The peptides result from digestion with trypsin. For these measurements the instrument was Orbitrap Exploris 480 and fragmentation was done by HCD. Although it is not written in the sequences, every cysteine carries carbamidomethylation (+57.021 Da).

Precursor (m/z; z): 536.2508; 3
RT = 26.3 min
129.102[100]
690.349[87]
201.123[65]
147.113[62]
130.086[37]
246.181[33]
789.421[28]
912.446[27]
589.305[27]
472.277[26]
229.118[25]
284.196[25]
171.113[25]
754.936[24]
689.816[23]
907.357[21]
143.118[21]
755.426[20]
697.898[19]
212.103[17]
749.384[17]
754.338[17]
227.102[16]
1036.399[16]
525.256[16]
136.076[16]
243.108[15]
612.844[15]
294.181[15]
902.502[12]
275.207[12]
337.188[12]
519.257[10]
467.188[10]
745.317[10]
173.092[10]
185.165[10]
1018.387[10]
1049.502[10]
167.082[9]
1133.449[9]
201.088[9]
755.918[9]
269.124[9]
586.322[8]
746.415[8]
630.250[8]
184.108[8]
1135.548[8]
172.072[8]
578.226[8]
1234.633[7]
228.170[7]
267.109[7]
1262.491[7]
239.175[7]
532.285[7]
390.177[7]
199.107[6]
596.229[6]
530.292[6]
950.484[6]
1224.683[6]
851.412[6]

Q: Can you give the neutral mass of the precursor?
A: 1605.731 Da, i.e. (m/z − 1.00728) × 3.

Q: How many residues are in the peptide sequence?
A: The peptide is 13 residues long.

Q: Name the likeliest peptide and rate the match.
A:
  VEAEEHYYNPEVK [99%]

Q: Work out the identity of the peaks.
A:
- 129.10: y1-H2O+
- 201.12: a2+
- 147.11: y1+
- 130.09: y1-NH3+
- 246.18: y2+
- 912.45: y7+
- 472.28: y4+
- 229.12: b2+
- 689.82: y11++
- 749.38: y6+
- 754.34: y12++
- 525.26: y8++
- 136.08: immonium Y
- 467.19: AEEH internal
- 1049.50: y8+
- 586.32: y5+
- 228.17: y2-H2O+

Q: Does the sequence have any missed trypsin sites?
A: Missed sites: 0.

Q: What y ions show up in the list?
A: y1, y2, y4, y5, y6, y7, y8, y11 and y12.

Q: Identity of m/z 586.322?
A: m/z 586.322 is assigned as y5+, that is, the last 5 residues (NPEVK), charge 1+.